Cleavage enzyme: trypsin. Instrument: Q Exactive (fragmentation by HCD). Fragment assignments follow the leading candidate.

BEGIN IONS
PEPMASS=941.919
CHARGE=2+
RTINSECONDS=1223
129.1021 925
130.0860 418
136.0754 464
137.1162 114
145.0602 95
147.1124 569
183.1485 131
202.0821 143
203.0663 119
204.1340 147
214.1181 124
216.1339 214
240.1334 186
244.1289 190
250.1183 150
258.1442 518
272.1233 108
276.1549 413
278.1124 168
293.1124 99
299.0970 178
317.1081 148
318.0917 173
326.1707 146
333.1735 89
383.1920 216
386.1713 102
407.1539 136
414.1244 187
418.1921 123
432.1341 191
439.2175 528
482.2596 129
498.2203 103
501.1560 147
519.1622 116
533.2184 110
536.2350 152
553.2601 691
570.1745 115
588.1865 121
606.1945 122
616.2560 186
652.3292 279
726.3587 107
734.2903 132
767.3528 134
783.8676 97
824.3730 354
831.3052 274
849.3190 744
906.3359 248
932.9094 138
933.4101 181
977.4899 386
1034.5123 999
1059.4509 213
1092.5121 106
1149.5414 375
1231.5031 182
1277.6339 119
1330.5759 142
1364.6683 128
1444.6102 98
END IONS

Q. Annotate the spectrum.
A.
1034.51 y8+
129.10 y1-H2O+
849.32 b9+
553.26 y4+
147.11 y1+
439.22 y3+
258.14 y2-H2O+
136.08 immonium Y
130.09 y1-NH3+
276.15 y2+
1149.54 y9+
824.37 y6+
652.33 y5+
831.31 b9-H2O+
383.19 int. PID(cam)
216.13 int. SK
1059.45 b11+
432.13 b5+
244.13 int. KD
414.12 b5-H2O+
616.26 b12++
1231.50 b12+
933.41 parent-NH3++
299.10 b4-H2O+
318.09 int. SDD
278.11 int. NY
536.24 y4-NH3+
250.12 int. NY-CO
317.11 b4+
501.16 b6-H2O+
326.17 int. DPI
202.08 b3+
1330.58 b13+
932.91 parent-H2O++
407.15 int. NYE
734.29 b8+
482.26 int. PID(cam)V
1364.67 y11+
214.12 int. VN
418.19 int. DSSK
606.19 b7+
588.19 b7-H2O+
1277.63 y10+
203.07 int. SD
519.16 b6+
272.12 int. D(cam)V
726.36 y12++
498.22 int. DPID(cam)
293.11 int. YE
1444.61 b14+
783.87 y13++
145.06 int. GS

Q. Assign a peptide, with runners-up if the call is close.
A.
#1 GGSDDSSKDPID(cam)VNYEK (85%)

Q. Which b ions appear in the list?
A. b3, b4, b5, b6, b7, b8, b9, b11, b12, b13 and b14.